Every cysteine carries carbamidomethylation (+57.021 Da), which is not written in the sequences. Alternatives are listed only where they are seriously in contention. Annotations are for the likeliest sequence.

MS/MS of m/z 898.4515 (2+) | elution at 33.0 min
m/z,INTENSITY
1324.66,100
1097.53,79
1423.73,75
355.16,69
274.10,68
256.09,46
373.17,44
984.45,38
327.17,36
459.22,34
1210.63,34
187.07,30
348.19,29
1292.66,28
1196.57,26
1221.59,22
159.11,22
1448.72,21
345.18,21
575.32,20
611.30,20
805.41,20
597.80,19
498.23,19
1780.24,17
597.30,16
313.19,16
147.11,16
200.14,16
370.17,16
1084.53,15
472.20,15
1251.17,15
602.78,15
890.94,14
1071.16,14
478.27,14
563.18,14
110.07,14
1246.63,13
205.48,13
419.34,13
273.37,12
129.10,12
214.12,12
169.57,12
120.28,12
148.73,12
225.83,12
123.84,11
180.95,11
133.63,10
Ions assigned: no ion series assigned
Peptide call: no reliable match

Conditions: Cleaved with trypsin. Which instrument? Q Exactive.